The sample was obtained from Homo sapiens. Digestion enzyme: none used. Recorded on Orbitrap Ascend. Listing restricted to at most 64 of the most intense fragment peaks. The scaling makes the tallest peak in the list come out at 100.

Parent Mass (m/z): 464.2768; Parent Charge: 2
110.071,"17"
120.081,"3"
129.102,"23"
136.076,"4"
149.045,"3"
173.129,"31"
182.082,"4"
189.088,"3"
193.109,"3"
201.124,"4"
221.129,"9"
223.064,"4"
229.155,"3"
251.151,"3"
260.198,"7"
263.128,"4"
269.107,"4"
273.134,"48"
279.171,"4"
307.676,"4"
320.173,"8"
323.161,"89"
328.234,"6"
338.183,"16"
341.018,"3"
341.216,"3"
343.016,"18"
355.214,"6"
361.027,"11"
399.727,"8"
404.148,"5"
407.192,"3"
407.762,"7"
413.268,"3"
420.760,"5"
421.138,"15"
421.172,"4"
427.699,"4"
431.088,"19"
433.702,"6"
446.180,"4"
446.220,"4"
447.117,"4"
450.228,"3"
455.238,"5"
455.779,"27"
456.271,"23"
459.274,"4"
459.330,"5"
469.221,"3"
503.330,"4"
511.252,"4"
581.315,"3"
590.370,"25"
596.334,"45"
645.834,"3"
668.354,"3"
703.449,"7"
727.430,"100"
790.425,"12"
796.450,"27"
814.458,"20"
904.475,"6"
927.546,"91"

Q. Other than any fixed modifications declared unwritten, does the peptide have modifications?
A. None to report.

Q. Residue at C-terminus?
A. Leucine or isoleucine (L/I).

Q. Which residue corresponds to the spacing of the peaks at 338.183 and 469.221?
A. The spacing comes out at 131.038. That corresponds to methionine (M), residue mass 131.040.

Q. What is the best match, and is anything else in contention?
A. SLHMKAKL [almost certain]

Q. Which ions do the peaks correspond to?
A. 260.198 -> y2 | 459.330 -> y4 | 590.370 -> y5 | 727.430 -> y6 | 420.760 -> y7 2+ | 201.124 -> b2 | 338.183 -> b3 | 469.221 -> b4 | 668.354 -> b6 | 796.450 -> b7 | 320.173 -> b3-H2O | 173.129 -> a2 | 927.546 -> prec | 328.234 -> int. KAK | 459.274 -> int. MKAK | 110.071 -> immonium H